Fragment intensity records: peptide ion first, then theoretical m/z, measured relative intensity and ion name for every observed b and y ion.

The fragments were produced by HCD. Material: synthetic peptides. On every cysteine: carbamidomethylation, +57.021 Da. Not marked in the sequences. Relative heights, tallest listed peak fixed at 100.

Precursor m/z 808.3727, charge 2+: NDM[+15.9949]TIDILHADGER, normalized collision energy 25
moz=175.119; rel=19; id=y1
moz=230.077; rel=4; id=b2
moz=361.183; rel=46; id=y3
moz=377.113; rel=22; id=b3
moz=476.210; rel=7; id=y4
moz=478.160; rel=20; id=b4
moz=547.247; rel=48; id=y5
moz=591.244; rel=18; id=b5
moz=620.320; rel=7; id=y11(2+)
moz=684.306; rel=81; id=y6
moz=693.838; rel=52; id=y12(2+)
moz=706.271; rel=31; id=b6
moz=751.351; rel=25; id=y13(2+)
moz=797.390; rel=66; id=y7
moz=819.355; rel=23; id=b7
moz=910.474; rel=37; id=y8
moz=932.439; rel=6; id=b8
moz=1025.501; rel=100; id=y9
moz=1069.498; rel=18; id=b9
moz=1138.585; rel=35; id=y10
moz=1239.633; rel=23; id=y11
moz=1255.562; rel=21; id=b11

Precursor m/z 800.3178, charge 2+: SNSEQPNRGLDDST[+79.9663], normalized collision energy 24
moz=202.082; rel=12; id=b2
moz=287.064; rel=16; id=y2
moz=289.114; rel=9; id=b3
moz=402.091; rel=11; id=y3
moz=418.157; rel=12; id=b4
moz=517.118; rel=14; id=y4
moz=546.215; rel=28; id=b5
moz=657.289; rel=10; id=b12(2+)
moz=687.223; rel=6; id=y6
moz=699.780; rel=17; id=y12(2+)
moz=700.805; rel=23; id=b13(2+)
moz=843.324; rel=5; id=y7
moz=913.412; rel=11; id=b8
moz=1054.420; rel=100; id=y9
moz=1083.518; rel=25; id=b10
moz=1198.545; rel=14; id=b11
moz=1313.572; rel=14; id=b12

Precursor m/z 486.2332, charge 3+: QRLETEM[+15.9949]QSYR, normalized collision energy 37
moz=175.119; rel=51; id=y1
moz=213.111; rel=2; id=y3(2+)
moz=264.150; rel=5; id=b4(2+)
moz=285.167; rel=28; id=b2
moz=314.674; rel=2; id=b5(2+)
moz=338.182; rel=42; id=y2
moz=350.658; rel=3; id=y5(2+)
moz=398.251; rel=12; id=b3
moz=425.214; rel=100; id=y3
moz=527.294; rel=75; id=b4
moz=553.273; rel=95; id=y4
moz=628.341; rel=39; id=b5
moz=700.308; rel=23; id=y5
moz=757.384; rel=56; id=b6
moz=829.351; rel=2; id=y6
moz=904.419; rel=4; id=b7

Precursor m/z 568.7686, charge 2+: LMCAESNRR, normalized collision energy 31
moz=175.119; rel=74; id=y1
moz=245.132; rel=37; id=b2
moz=266.651; rel=17; id=y4(2+)
moz=405.162; rel=15; id=b3
moz=446.706; rel=68; id=y7(2+)
moz=476.200; rel=11; id=b4
moz=512.227; rel=100; id=y8(2+)
moz=532.295; rel=43; id=y4
moz=732.375; rel=12; id=y6
moz=892.405; rel=41; id=y7
moz=962.418; rel=20; id=b8

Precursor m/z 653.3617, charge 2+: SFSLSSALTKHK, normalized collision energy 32
moz=147.113; rel=14; id=y1
moz=235.108; rel=64; id=b2
moz=284.172; rel=32; id=y2
moz=322.140; rel=49; id=b3
moz=412.267; rel=12; id=y3
moz=435.224; rel=3; id=b4
moz=436.253; rel=12; id=y8(2+)
moz=492.795; rel=8; id=y9(2+)
moz=513.314; rel=21; id=y4
moz=522.256; rel=4; id=b5
moz=536.311; rel=32; id=y10(2+)
moz=609.846; rel=10; id=y11(2+)
moz=626.398; rel=15; id=y5
moz=680.325; rel=3; id=b7
moz=697.436; rel=21; id=y6
moz=784.468; rel=42; id=y7
moz=871.500; rel=100; id=y8
moz=984.584; rel=25; id=y9
moz=1071.616; rel=62; id=y10

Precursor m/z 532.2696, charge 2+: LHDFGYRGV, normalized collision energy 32
moz=118.086; rel=1; id=y1
moz=251.150; rel=46; id=b2
moz=331.209; rel=1; id=y3
moz=366.177; rel=12; id=b3
moz=475.728; rel=77; id=y8(2+)
moz=494.272; rel=2; id=y4
moz=551.294; rel=14; id=y5
moz=698.362; rel=54; id=y6
moz=813.389; rel=100; id=y7
moz=950.448; rel=4; id=y8

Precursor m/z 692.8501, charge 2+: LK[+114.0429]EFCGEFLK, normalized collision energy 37
moz=147.113; rel=50; id=y1
moz=260.197; rel=32; id=y2
moz=356.229; rel=13; id=b2
moz=407.265; rel=44; id=y3
moz=485.272; rel=19; id=b3
moz=515.239; rel=5; id=y8(2+)
moz=593.329; rel=34; id=y5
moz=632.340; rel=4; id=b4
moz=636.308; rel=16; id=y9(2+)
moz=753.360; rel=40; id=y6
moz=792.371; rel=4; id=b5
moz=900.428; rel=73; id=y7
moz=978.435; rel=11; id=b7
moz=1029.471; rel=100; id=y8
moz=1125.503; rel=7; id=b8
moz=1271.609; rel=10; id=y9

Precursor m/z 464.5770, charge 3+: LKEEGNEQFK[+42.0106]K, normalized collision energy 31
moz=147.113; rel=26; id=y1
moz=232.647; rel=5; id=y3(2+)
moz=242.186; rel=14; id=b2
moz=317.218; rel=76; id=y2
moz=371.229; rel=9; id=b3
moz=400.693; rel=8; id=b7(2+)
moz=464.287; rel=100; id=y3
moz=500.271; rel=5; id=b4
moz=557.293; rel=10; id=b5
moz=592.345; rel=25; id=y4
moz=623.309; rel=1; id=b10(2+)
moz=639.820; rel=8; id=y10(2+)
moz=671.336; rel=15; id=b6
moz=721.388; rel=11; id=y5
moz=800.378; rel=17; id=b7